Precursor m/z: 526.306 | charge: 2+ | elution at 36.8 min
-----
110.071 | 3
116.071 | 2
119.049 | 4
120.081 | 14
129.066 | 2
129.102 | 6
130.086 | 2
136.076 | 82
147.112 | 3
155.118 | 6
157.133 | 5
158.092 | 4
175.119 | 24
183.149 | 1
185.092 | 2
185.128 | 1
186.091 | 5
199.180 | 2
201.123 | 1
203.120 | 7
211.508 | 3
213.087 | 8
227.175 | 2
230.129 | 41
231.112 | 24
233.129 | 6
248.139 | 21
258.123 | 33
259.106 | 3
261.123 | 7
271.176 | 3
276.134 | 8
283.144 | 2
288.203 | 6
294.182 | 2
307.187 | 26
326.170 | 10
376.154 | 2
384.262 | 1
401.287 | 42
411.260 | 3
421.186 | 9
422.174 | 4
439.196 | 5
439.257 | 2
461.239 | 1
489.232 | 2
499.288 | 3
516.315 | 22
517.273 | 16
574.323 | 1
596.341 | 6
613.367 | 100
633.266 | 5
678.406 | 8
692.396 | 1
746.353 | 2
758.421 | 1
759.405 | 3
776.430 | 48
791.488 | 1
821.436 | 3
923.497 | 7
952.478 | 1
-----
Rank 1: KTTFGDLLR at M+1
Probability correct: 75%
Neutral mass: 1050.597 Da (M+1 peak)
Fragment assignments: 120.081 Imm-F, 158.092 y1-NH3, 175.119 y1, 271.176 y2-NH3, 288.203 y2, 384.262 y3-NH3, 401.287 y3, 461.239 b4-NH3, 499.288 y4-NH3, 516.315 y4, 517.273 b5-H2O

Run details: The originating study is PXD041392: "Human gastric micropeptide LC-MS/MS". Sample: Homo sapiens. The sample: extract: 3-10 kDa ultrafiltration fraction. Protease used: trypsin. Recorded with HCD fragmentation (instrument: Orbitrap Fusion Lumos).